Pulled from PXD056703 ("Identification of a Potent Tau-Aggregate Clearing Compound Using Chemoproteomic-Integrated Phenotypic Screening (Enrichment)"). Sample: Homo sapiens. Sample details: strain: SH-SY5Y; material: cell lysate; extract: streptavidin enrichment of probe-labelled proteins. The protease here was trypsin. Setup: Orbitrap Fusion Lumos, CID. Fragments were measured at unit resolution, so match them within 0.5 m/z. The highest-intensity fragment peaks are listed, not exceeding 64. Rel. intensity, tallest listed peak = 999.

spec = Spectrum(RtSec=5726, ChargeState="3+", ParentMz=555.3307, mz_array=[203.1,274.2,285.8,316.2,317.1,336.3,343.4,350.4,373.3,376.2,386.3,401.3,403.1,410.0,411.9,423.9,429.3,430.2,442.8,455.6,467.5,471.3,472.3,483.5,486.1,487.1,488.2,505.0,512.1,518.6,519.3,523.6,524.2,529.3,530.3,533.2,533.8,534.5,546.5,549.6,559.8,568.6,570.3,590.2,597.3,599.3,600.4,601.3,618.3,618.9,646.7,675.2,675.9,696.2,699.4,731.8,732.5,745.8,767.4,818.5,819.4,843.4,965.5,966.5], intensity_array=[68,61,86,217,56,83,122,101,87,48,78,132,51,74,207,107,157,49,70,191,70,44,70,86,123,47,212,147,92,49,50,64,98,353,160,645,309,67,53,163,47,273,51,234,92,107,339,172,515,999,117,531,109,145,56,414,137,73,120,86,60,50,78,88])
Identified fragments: y2 +VR 274.2 | y3 +V 373.3 | y4 +V 472.3 | y5 +G 529.3 | y8 +SMA 818.5 | y8^2+ 410.0 | y9 +F 965.5 | y9^2+ 483.5 | b2 +LK[TMT6plex] 471.3 | b4 +EV 699.4 | b4^2+ 350.4 | b5^2+ +F 423.9 | b6^2+ +S 467.5 | b8^2+ +MA 568.6 | b10^2+ +GV 646.7 | b11^2+ +V 696.2 | b12^2+ +V 745.8 | y10^2+ or b7^2+ 533.2 | y11^2+ or b9^2+ 597.3 | y6 or b3 600.4 | precursor-H2O^3+ 549.6 | y5 isotope 530.3
Peptide: LK[TMT6plex]EVFSMAGVVVR
Conf.: 0.99
Alternatives: none found
PTMs: a TMT 6/10/11-plex tag on K2
Elemental formula: C73[13C]4H131N18[15N]O19S
Mass error: +0.5 ppm
Bond coverage: 9 of 12
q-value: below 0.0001
Observed mass: 1662.970 Da
Order not fixed by the main ion series: L1-K2, E3-V4, M7-A8